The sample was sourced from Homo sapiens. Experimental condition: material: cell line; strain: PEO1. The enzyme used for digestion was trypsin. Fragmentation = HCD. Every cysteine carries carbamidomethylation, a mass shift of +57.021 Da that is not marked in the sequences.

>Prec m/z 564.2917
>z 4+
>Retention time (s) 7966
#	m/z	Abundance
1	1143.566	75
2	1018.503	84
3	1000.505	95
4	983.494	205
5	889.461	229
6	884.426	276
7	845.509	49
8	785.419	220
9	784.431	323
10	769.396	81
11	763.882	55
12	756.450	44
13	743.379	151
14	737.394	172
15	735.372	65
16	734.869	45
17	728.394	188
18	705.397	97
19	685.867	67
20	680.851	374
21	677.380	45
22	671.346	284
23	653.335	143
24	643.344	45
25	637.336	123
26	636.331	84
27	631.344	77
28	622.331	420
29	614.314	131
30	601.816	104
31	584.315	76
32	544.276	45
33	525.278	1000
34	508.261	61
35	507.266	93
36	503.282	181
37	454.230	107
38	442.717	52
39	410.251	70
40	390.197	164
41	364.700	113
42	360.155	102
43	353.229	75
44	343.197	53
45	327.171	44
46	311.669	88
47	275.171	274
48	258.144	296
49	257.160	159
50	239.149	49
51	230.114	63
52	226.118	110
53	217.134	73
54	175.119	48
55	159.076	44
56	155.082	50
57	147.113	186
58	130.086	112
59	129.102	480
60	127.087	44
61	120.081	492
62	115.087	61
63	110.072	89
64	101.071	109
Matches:
  RPVGDPFDVKTEQGPQIDQK (high)
PTMs: none | Precursor mass error: -0.6 ppm | Cleavages seen: 16 of 19 | Source protein: Retinaldehyde dehydrogenase 3 (ALDH1A3, P47895) | Protein's organism: Homo sapiens | Neutral mass: 2253.138 Da | Residues whose order the peaks leave open: R1-V3, T11-E12
Interpreted peaks: 147.113 = y1+; 275.171 = y2+; 390.197 = y3+; 503.282 = y4+; 631.344 = y5+; 728.394 = y6+; 364.700 = y6++; 785.419 = y7+; 1143.566 = y10+; 636.331 = y11++; 685.867 = y12++; 743.379 = y13++; 353.229 = b3+; 410.251 = b4+; 525.278 = b5+; 622.331 = b6+; 311.669 = b6++; 769.396 = b7+; 884.426 = b8+; 442.717 = b8++; 983.494 = b9+; 671.346 = b12++; 735.372 = b13++; 763.882 = b14++; 129.102 = y1-H2O+; 130.086 = y1-NH3+; 257.160 = y2-H2O+; 258.144 = y2-NH3+; 614.314 = y5-NH3+; 734.869 = y13-NH3++; 507.266 = b5-H2O+; 127.087 = int GP-CO; 155.082 = int GP; 226.118 = int PQ; 343.197 = int DVK; 360.155 = int DPF; 454.230 = int PQID; 101.071 = imm Q; 120.081 = imm F